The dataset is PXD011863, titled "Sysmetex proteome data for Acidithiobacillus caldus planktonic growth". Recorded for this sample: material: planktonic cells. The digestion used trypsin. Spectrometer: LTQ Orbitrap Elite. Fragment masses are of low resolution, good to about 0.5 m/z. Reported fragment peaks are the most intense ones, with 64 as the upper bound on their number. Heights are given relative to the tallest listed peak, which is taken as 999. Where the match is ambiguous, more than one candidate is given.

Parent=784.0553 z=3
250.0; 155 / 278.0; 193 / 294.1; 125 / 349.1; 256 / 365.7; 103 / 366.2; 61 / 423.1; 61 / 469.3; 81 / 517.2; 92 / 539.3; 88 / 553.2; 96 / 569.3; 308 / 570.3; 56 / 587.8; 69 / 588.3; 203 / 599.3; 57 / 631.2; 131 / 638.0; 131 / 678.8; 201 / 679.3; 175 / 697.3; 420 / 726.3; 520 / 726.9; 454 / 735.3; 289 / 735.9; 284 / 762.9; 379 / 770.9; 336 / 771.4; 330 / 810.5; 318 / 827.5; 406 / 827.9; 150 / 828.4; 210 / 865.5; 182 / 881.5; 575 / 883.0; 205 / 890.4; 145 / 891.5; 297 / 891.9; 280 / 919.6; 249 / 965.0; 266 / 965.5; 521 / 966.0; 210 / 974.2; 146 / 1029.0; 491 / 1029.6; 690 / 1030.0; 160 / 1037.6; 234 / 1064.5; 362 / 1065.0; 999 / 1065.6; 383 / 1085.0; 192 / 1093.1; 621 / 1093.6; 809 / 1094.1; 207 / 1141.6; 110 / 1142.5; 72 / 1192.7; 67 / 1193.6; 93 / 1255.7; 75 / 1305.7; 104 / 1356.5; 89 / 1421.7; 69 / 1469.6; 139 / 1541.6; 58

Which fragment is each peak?
y_3 294.1, y_5 569.3, y_6 697.3, y_7 810.5, y_8 881.5, b_2 278.0, b_3 349.1, b_5 517.2, b_6 631.2, b_8 865.5, b_10 1141.6, b_11 1255.7, b_12 1356.5, b_12++ 678.8, b_13 1469.6, b_13++ 735.3, b_14++ 770.9, b_15++ 827.5, b_16++ 891.5, b_17++ 965.0, b_18++ 1029.0, b_19++ 1064.5, b_20++ 1093.1, y_11-NH3 1192.7, b_13-H2O++ 726.3, a_2 250.0, y_5 13C 570.3, b_10 13C 1142.5

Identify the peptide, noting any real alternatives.
NYAPANAYLYNTLALQFQAGF
Confidence: 0.99
Not ruled out: nothing close

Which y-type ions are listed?
y3, y5, y6, y7 and y8.

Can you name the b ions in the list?
b2, b3, b5, b6, b8, b10, b11, b12, b13, b14, b15, b16, b17, b18, b19 and b20.

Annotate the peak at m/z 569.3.
The m/z 569.3 peak is y_5, meaning the last 5 residues (FQAGF), charge 1+.